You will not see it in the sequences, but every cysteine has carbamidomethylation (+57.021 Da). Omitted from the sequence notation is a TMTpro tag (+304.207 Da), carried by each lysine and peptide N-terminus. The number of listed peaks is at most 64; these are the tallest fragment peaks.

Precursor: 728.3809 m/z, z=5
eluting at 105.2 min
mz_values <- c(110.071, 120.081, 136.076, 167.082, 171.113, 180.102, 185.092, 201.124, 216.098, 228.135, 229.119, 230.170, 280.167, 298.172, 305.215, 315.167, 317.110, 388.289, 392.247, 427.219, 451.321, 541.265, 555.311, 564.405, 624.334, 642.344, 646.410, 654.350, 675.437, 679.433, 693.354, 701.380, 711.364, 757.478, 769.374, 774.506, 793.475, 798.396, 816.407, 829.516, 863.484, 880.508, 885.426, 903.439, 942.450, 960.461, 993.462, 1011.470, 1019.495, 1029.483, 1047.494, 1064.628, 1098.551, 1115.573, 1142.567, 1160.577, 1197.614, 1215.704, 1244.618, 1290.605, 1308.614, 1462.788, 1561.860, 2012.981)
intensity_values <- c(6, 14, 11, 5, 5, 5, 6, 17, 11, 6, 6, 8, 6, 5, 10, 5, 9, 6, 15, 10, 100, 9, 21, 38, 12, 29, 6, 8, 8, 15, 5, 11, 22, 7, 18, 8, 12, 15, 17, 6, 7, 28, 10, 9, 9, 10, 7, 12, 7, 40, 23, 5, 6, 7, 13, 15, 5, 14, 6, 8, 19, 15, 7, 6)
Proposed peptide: SYSSSSGSLM[Oxidation]PSLENLDLSQVAAISNDLK, high, 99%
Mods: oxidation on M10
Molecular formula: C143[13C]14H259N35[15N]4O56S
Intensity explained: 72%
Bond coverage: 14 of 28
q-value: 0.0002
From protein: Neurofilament light polypeptide (Nefl, P19527)
Organism: Rattus norvegicus
Precursor neutral mass: 3636.868 Da
Annotated peaks: 451.321 -> y1 | 564.405 -> y2 | 679.433 -> y3 | 793.475 -> y4 | 880.508 -> y5 | 1064.628 -> y7 | 392.247 -> b1 | 555.311 -> b2 | 642.344 -> b3 | 816.407 -> b5 | 903.439 -> b6 | 960.461 -> b7 | 1047.494 -> b8 | 1160.577 -> b9 | 863.484 -> y5-17 | 624.334 -> b3-18 | 711.364 -> b4-18 | 798.396 -> b5-18 | 885.426 -> b6-18 | 942.450 -> b7-18 | 1029.483 -> b8-18 | 1142.567 -> b9-18 | 1019.495 -> a8 | 167.082 -> int. PS-18 | 171.113 -> int. VA | 185.092 -> int. PS | 201.124 -> int. SL | 216.098 -> int. SQ | 228.135 -> int. NL | 229.119 -> int. LD | 315.167 -> int. SQV | 317.110 -> int. SND | 427.219 -> int. PSLE | 541.265 -> int. PSLEN | 654.350 -> int. PSLENL | 136.076 -> Imm-Y | 305.215 -> tag ion

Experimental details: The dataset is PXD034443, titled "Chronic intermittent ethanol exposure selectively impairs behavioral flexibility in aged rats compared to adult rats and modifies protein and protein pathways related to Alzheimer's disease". The origin of the sample is Rattus norvegicus. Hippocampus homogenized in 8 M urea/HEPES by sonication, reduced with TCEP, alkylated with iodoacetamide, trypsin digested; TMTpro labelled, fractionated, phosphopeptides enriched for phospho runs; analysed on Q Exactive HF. Digestion was done with trypsin. Run on Q Exactive HF.